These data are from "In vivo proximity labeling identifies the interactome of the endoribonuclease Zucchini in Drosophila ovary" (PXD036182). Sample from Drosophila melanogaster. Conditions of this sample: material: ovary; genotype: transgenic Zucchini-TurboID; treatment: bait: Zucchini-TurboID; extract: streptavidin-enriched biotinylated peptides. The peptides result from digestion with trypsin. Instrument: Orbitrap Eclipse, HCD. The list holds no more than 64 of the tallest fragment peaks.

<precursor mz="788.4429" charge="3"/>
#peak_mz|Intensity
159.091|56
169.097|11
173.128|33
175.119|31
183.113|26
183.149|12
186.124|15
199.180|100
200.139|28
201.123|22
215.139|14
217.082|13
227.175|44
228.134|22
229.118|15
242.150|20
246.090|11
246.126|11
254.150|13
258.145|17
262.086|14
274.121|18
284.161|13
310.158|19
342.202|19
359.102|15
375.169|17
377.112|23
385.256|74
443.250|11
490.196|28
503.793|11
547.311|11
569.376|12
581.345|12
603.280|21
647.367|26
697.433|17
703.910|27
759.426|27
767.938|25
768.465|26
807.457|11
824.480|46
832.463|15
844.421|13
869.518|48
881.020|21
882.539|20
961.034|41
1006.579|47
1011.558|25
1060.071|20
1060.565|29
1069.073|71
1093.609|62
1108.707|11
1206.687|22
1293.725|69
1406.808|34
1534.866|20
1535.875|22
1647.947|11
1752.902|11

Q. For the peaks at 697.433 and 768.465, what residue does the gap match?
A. Between the peaks lies a gap of 71.032, matching alanine (A), for which the residue mass is 71.037.

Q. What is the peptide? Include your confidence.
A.
#1 LLDTC(cam)LLQLSLSHTAQAIPLR, 99%

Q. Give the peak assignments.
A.
m/z 173.128: int(LS-CO)
m/z 175.119: y1
m/z 183.113: int(LS-H2O)
m/z 199.180: a2
m/z 201.123: int(LS)
m/z 217.082: int(DT)
m/z 227.175: b2
m/z 229.118: int(LD)
m/z 242.150: int(LQ)
m/z 246.126: int(C(cam)L-CO)
m/z 262.086: int(TC(cam))
m/z 274.121: int(C(cam)L)
m/z 342.202: b3
m/z 359.102: int(DTC(cam)-H2O)
m/z 375.169: int(TC(cam)L)
m/z 377.112: int(DTC(cam))
m/z 385.256: y3
m/z 443.250: b4
m/z 490.196: int(LDTC(cam))
m/z 503.793: y9^2
m/z 547.311: y10^2
m/z 569.376: y5
m/z 603.280: b5
m/z 647.367: y12^2
m/z 697.433: y6
m/z 703.910: y13^2
m/z 759.426: y14-NH3^2
m/z 767.938: y14^2
m/z 768.465: y7
m/z 824.480: y15^2
m/z 869.518: y8
m/z 881.020: y16^2
m/z 961.034: y17^2
m/z 1006.579: y9
m/z 1011.558: y18^2
m/z 1060.071: y19-H2O^2
m/z 1060.565: y19-NH3^2
m/z 1069.073: y19^2
m/z 1093.609: y10
m/z 1206.687: y11
m/z 1293.725: y12
m/z 1406.808: y13
m/z 1534.866: y14
m/z 1535.875: y14 M+1
m/z 1647.947: y15

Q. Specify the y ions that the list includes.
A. y1, y3, y5, y6, y7, y8, y9, y10, y11, y12, y13, y14, y15, y16, y17, y18 and y19.

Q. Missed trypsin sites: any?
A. No missed sites.

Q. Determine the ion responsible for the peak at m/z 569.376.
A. m/z 569.376 is identified as y5, representing the last 5 residues (AIPLR), charge 1+.